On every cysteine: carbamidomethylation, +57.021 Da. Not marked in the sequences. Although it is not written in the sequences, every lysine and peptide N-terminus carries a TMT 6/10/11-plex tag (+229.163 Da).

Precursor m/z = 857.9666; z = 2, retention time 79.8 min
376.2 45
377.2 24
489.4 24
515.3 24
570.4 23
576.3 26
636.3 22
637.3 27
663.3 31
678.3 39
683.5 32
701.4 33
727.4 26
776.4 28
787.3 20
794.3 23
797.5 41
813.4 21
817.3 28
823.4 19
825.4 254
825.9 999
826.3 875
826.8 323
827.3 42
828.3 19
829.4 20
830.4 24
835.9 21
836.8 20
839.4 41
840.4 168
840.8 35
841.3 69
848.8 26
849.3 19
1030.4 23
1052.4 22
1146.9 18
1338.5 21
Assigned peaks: y1 376.2; y2 489.4; y3 576.3; y4 663.3; y5 776.4; b5 826.3; b7 1052.4
Suggested sequence: SMM(+15.99)ACLLSSLK
Confidence: 60%
Alternatives: SM(+15.99)MACLLSSLK (40%)
The doubt is over which residue is modified.

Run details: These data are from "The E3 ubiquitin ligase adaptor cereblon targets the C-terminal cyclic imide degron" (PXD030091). Species listed for the study: Homo sapiens and Bos taurus. Sample details: strain: MM.1S; material: cells. Digested with trypsin. Precursors were fragmented using CID; instrument: Orbitrap Fusion Lumos. Fragment m/z values are accurate only to about 0.5.